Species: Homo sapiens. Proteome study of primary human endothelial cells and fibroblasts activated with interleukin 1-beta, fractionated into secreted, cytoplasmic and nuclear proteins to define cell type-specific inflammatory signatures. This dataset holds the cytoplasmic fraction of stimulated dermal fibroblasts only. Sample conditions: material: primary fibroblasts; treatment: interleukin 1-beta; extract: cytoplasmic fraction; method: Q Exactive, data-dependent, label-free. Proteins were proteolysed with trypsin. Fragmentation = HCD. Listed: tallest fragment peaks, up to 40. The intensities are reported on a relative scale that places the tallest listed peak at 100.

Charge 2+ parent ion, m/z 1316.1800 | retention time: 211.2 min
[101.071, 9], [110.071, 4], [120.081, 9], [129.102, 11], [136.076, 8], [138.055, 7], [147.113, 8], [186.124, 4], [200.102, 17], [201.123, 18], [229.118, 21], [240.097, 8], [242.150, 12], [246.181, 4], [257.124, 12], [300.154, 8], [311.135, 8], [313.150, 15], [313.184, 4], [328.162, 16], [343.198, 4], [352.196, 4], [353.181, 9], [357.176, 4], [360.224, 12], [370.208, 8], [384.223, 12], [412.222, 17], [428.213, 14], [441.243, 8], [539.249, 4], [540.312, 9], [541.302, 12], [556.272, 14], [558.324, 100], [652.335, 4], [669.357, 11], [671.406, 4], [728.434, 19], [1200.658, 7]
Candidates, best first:
  DIAQQLQATC(+57.02)TSLGSSIQGLPTNVK isolated at M+1 [high, 90%]
Modified residues: carbamidomethylation on C10 | Chemical formula: C110H188N32O40S | Theoretical neutral mass: 2629.3381 Da | Backbone bonds with an ion: 12 of 24 | Precursor neutral mass: 2630.345 Da (M+1 peak) | Stretches of unproven order: D1-I2, Q7-L13, G14-Q18, P21-T22
Peak labels: 101.071 [imm(Q)]; 129.102 [y1-H2O]; 147.113 [y1]; 200.102 [int. AQ]; 201.123 [a2]; 229.118 [b2]; 242.150 [int. QL]; 246.181 [y2]; 257.124 [int. QQ]; 300.154 [b3]; 313.150 [int. PTN]; 313.184 [int. IAQ]; 328.162 [int. AQQ]; 343.198 [y3-NH3]; 360.224 [y3]; 370.208 [int. QQL]; 412.222 [int. PTNV]; 428.213 [b4]; 441.243 [int. IAQQ]; 539.249 [b5-NH3]; 540.312 [y5-H2O]; 541.302 [y5-NH3]; 556.272 [b5]; 558.324 [y5]; 652.335 [b6-NH3]; 669.357 [b6]; 671.406 [y6]; 728.434 [y7]; 1200.658 [y12]